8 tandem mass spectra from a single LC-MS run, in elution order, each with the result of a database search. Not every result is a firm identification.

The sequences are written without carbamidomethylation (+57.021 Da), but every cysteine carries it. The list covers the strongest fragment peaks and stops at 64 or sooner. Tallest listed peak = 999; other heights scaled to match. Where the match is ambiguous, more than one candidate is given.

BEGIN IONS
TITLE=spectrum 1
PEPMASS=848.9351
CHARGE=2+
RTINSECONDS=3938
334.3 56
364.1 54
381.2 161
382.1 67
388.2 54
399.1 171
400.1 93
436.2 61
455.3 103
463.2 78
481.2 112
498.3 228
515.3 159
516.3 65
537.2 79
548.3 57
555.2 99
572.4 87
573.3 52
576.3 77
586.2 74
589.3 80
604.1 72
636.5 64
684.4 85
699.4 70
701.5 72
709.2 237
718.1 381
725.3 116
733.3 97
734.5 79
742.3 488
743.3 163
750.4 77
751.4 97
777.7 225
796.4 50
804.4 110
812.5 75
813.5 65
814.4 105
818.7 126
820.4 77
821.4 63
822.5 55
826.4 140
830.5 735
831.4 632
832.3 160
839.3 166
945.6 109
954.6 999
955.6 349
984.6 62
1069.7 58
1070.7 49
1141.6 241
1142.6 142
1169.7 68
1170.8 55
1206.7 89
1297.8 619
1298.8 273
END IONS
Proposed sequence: NFHPMDPPAITQSIK at M+1
Reliability: high
Other possibilities: none
Bond coverage: 5 of 14; Source protein: Group II decarboxylase family protein (MXAN_5012, Q1D2F6); Taxon: Myxococcus xanthus; Measured neutral mass: 1695.856 Da (M+1 peak)
Annotated peaks: 381.2 [b3-H2O] | 399.1 [b3] | 576.3 [y5] | 718.1 [y13++] | 725.3 [b6-NH3] | 742.3 [b6] | 743.3 [b6 isotope] | 954.6 [y9] | 955.6 [y9 isotope] | 1069.7 [y10] | 1070.7 [y10 isotope] | 1297.8 [y12] | 1298.8 [y12 isotope]

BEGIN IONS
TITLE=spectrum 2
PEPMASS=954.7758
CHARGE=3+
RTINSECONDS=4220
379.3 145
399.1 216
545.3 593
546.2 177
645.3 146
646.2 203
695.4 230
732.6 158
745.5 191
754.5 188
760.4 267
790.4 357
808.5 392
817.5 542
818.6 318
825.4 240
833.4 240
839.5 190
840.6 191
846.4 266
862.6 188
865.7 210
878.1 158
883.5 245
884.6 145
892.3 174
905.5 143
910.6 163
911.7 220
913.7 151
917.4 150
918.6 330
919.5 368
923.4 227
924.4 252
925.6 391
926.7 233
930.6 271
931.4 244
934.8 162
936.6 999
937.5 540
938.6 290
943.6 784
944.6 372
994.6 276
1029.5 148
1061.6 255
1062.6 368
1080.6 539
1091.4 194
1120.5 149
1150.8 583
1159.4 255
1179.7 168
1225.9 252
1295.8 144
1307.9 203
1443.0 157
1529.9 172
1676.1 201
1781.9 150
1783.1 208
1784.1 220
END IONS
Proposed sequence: AYMEGAHYAN(deam)GEFIQVHPTSIPGEDK
Reliability: low
Other possibilities: AYMEGAHYANGEFIQ(deam)VHPTSIPGEDK (very low)
Measured neutral mass: 2861.306 Da
Annotated peaks (top candidate): 545.3 [y5] | 546.2 [y5 isotope] | 745.5 [y7] | 760.4 [b7] | 790.4 [y22+++] | 833.4 [b15-H2O++ or y23+++] | 846.4 [y8] | 892.3 [b16++] | 923.4 [b8] | 943.6 [y9] | 944.6 [y9 isotope] | 994.6 [b9] | 1062.6 [y10-H2O] | 1080.6 [y10] | 1091.4 [b10-H2O] | 1120.5 [y20++] | 1150.8 [b21-H2O++] | 1179.7 [y11]

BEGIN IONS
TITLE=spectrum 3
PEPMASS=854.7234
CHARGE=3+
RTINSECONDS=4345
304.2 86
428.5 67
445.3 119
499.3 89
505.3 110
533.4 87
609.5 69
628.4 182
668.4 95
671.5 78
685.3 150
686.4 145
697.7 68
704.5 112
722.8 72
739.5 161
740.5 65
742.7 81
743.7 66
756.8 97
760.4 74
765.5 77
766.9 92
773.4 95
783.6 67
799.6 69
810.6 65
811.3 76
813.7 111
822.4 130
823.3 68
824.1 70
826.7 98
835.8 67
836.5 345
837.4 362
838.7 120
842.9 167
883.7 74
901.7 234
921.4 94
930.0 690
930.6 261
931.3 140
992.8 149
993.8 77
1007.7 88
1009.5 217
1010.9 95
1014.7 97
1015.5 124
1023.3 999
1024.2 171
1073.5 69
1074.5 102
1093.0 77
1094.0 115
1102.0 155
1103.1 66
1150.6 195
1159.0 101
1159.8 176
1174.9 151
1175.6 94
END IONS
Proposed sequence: MLNGTWGGTMCLTEPHAGSDVGAAK at M+1
Reliability: fairly high
Other possibilities: none
Bond coverage: 11 of 24; Source protein: Acyl-CoA dehydrogenase (MXAN_4671, Q1D3D6); Taxon: Myxococcus xanthus; Measured neutral mass: 2561.148 Da (M+1 peak)
Annotated peaks: 445.3 [y5] | 505.3 [y11++ or y15+++] | 685.3 [b6-H2O] | 704.5 [y8] | 756.8 [y15++] | 760.4 [b7] | 822.4 [y16++] | 901.7 [y18++] | 930.0 [y19++] | 1009.5 [y11] | 1023.3 [y20++] | 1073.5 [y21++] | 1093.0 [y22-H2O++] | 1102.0 [y22++] | 1159.0 [y23++]

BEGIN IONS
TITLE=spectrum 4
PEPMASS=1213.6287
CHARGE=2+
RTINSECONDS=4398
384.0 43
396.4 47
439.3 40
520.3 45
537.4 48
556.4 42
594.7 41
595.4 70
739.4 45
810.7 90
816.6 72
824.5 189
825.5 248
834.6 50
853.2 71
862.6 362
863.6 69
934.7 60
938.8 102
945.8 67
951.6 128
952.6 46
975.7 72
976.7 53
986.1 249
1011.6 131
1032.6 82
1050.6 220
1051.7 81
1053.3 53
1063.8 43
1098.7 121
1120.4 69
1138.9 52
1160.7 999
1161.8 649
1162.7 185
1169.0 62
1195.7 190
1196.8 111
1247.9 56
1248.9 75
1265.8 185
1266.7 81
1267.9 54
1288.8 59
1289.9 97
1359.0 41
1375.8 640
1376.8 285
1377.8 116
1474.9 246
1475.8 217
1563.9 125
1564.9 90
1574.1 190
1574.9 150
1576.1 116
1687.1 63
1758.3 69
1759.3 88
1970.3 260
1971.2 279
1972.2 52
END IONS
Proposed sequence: GQGGGVPDAIVVSQPSNPSGVYLAR at M+1
Reliability: high
Other possibilities: none
Bond coverage: 8 of 24; Source protein: S-adenosyl-L-methionine: L-methionine S-methyltransferase (MXAN_1123, Q1DD90); Taxon: Myxococcus xanthus; Measured neutral mass: 2425.243 Da (M+1 peak)
Annotated peaks: 439.3 [b6-NH3] | 739.4 [b9] | 824.5 [a10] | 834.6 [b10-H2O] | 862.6 [y8] | 863.6 [y8 isotope] | 934.7 [b11-NH3] | 951.6 [b11] | 952.6 [b11 isotope] | 1032.6 [b12-H2O] | 1050.6 [b12] | 1051.7 [b12 isotope] | 1160.7 [y11] | 1161.8 [y11 isotope] | 1247.9 [b14-H2O] | 1265.8 [b14] | 1266.7 [b14 isotope] | 1288.8 [y12] | 1375.8 [y13] | 1376.8 [y13 isotope] | 1474.9 [y14] | 1475.8 [y14 isotope] | 1563.9 [b17] | 1564.9 [b17 isotope] | 1574.1 [y15] | 1574.9 [y15 isotope] | 1687.1 [y16] | 1970.3 [y19] | 1971.2 [y19 isotope]

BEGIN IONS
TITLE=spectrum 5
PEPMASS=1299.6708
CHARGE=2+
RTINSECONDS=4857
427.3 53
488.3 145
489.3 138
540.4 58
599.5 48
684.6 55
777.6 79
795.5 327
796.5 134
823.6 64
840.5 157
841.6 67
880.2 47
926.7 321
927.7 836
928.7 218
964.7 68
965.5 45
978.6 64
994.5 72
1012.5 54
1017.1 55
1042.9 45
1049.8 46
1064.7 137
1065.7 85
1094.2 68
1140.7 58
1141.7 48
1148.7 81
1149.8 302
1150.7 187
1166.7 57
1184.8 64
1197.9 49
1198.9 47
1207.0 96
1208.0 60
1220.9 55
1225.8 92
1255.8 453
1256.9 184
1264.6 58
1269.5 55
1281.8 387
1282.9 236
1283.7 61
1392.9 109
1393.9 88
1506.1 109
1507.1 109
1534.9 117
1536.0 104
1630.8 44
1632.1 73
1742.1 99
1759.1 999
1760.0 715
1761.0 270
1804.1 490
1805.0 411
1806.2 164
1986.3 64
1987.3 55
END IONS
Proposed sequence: SVNPQSGGLPGVLATRPGDFGLTETK
Reliability: fairly high
Other possibilities: none
Bond coverage: 11 of 25; Measured neutral mass: 2597.327 Da; Termini: one end was not made by the enzyme
Annotated peaks: 777.6 [y7-H2O] | 795.5 [y7] | 796.5 [y7 isotope] | 823.6 [b9-NH3] | 840.5 [b9] | 841.6 [b9 isotope] | 880.2 [y17++] | 927.7 [y18-H2O++] | 994.5 [b11] | 1064.7 [y10] | 1149.8 [y23++] | 1197.9 [y24-H2O++] | 1207.0 [y24++] | 1220.9 [y11] | 1392.9 [y13] | 1393.9 [y13 isotope] | 1506.1 [y14] | 1507.1 [y14 isotope] | 1534.9 [b16] | 1536.0 [b16 isotope] | 1632.1 [b17] | 1742.1 [y17-NH3] | 1759.1 [y17] | 1760.0 [y17 isotope] | 1804.1 [b19] | 1805.0 [b19 isotope] | 1986.3 [y20] | 1987.3 [y20 isotope]

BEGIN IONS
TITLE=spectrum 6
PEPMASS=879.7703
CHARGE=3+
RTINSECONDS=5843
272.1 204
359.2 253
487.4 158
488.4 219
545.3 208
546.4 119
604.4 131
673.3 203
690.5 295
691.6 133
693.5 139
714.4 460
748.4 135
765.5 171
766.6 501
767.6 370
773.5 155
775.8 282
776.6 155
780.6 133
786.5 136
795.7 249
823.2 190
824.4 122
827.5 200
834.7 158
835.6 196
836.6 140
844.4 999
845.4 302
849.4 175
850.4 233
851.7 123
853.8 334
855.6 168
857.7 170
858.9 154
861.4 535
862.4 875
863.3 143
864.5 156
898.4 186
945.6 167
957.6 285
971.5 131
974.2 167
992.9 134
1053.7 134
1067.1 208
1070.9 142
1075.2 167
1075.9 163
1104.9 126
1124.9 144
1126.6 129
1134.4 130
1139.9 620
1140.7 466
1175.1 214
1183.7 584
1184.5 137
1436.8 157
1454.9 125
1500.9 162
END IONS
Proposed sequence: YDVQALYGGN(deam)GDLSLLLGNQWSPR
Reliability: low
Other possibilities: YDVQALYGGNGDLSLLLGNQWSPR at M+1 (very low)
Measured neutral mass: 2636.289 Da
Annotated peaks (top candidate): 272.1 [y2] | 359.2 [y3] | 545.3 [y4] | 673.3 [y5 or b6-NH3] | 690.5 [b6] | 691.6 [b6 isotope] | 844.4 [y7] | 845.4 [y7 isotope] | 855.6 [y16-H2O++] | 864.5 [y16++] | 957.6 [y8] | 974.2 [b19-H2O++ or y18++] | 1053.7 [y9-NH3] | 1139.9 [b21++] | 1183.7 [y10] | 1184.5 [y10 isotope] | 1454.9 [b14]

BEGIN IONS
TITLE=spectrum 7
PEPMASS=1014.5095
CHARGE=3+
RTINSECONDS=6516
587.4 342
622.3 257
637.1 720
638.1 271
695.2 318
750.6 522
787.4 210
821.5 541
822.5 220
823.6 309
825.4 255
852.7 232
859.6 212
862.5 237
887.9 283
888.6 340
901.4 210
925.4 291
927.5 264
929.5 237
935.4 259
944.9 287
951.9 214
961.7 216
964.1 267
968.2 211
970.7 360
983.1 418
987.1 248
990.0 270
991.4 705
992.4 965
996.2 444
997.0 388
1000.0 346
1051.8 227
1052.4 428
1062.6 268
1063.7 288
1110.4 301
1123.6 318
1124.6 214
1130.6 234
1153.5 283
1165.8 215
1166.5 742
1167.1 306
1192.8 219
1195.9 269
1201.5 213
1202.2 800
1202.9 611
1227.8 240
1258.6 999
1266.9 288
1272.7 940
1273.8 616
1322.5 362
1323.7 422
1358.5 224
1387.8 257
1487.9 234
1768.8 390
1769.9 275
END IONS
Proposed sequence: GPDGAQLALDSQ(deam)LGSGSVDPLAGLAYQHFR
Reliability: very low
Other possibilities: GPDGAQLALDSQLGSGSVDPLAGLAYQHFR at M+1 (very low); GPDGAQLALDSQLGSGSVDPLAGLAYQ(deam)HFR (very low)
Measured neutral mass: 3040.507 Da
Annotated peaks (top candidate): 587.4 [y4] | 622.3 [b7-NH3] | 637.1 [y11++] | 750.6 [y5] | 821.5 [y6] | 822.5 [y6 isotope] | 823.6 [b9] | 859.6 [y16++] | 887.9 [y17++] | 944.9 [y18++] | 991.4 [y8] | 1052.4 [y20++] | 1062.6 [y9] | 1110.4 [y21++] | 1166.5 [y22++] | 1202.2 [y23++] | 1258.6 [y24++] | 1272.7 [y11] | 1273.8 [y11 isotope] | 1322.5 [y25++] | 1358.5 [y26++] | 1387.8 [y12]

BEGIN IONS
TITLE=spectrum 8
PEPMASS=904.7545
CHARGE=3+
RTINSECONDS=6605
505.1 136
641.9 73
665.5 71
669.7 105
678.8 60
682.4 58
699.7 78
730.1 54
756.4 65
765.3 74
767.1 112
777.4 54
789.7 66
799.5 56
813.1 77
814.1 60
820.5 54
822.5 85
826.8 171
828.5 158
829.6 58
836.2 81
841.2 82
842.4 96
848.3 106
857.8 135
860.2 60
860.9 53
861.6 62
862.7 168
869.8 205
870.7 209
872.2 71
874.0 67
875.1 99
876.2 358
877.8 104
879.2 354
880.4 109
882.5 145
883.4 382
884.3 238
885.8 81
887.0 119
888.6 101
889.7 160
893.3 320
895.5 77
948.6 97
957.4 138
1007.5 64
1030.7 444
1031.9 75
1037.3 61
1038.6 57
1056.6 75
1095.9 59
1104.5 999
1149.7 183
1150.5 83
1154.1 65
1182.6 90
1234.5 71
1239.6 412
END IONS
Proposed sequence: AYGGGVFFQEGSN(deam)YGVAGQGPAVHDAR
Reliability: low
Other possibilities: AYGGGVFFQ(deam)EGSNYGVAGQGPAVHDAR (very low); AYGGGVFFQEGSNYGVAGQ(deam)GPAVHDAR (very low)
Source protein: TonB-dependent transporter Oar (oar, P38370); Taxon: Myxococcus xanthus; Measured neutral mass: 2711.242 Da
Annotated peaks (top candidate): 505.1 [b6 or y15+++] | 765.3 [y7] | 799.5 [b8] | 822.5 [y8] | 893.3 [y18++] | 948.6 [y19-H2O++] | 957.4 [y19++] | 1007.5 [y10] | 1030.7 [y20++] | 1038.6 [b10-H2O] | 1056.6 [b10] | 1104.5 [y21++] | 1154.1 [y22++] | 1182.6 [y23++ or b12-H2O] | 1239.6 [y25++]

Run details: The specimen is from Myxococcus xanthus DK 1622. Colony cells at interaction zone scraped from CTT agar, sonicated in PBS, reduced/alkylated, filter desalted, trypsin in-solution digest, ZipTip C18; nano-LC C18 (Reprosil) 120 min gradient, LTQ Orbitrap Velos Pro, DDA top10 CID. Recorded for this sample: strain: DK1622; material: colony cells from interaction zone; medium: CTT agar (1.5%); pairing: wild type with wild type (non-boundary); genotype: wild type. Protein digestion was performed with trypsin. The spectra come from LTQ Orbitrap Velos, and fragmentation was by CID. Fragment tolerance: 0.5 m/z.